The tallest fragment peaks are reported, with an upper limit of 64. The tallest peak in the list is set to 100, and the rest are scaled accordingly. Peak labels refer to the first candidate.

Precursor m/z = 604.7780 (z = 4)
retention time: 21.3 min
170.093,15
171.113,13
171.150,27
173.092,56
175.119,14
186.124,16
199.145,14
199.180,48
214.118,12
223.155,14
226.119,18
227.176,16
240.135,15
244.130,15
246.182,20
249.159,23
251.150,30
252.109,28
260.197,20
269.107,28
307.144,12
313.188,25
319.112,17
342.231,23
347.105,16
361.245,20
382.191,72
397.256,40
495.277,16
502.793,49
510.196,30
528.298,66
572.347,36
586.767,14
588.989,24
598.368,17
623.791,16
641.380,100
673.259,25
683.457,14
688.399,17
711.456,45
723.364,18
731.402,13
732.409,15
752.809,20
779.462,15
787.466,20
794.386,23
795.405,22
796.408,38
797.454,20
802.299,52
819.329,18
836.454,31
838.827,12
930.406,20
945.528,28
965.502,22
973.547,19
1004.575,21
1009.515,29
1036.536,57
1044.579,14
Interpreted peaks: 260.197 (y2+) | 397.256 (y3+) | 528.298 (y4+) | 641.380 (y5+) | 252.109 (b2+) | 510.196 (b4+) | 673.259 (b5+) | 802.299 (b6+) | 930.406 (b7+) | 586.767 (b9++) | 752.809 (b12++) | 838.827 (b14++) | 1009.515 (y9-H2O+) | 347.105 (EGC(cam) internal) | 382.191 (IMH internal) | 495.277 (IMHL internal)
Assignment: HNEEYEKIEGC(cam)DDGVIMHLK (99%)
PTMs: carbamidomethylation on C11
Formula: C102H158N28O36S2
Calculated monoisotopic mass: 2415.0835 Da
Matched intensity: 34%
Backbone bonds with an ion: 12 of 19
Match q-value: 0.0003

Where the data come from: Proteolysis: trypsin. Tandem mass spectra were obtained on Q Exactive by means of HCD fragmentation.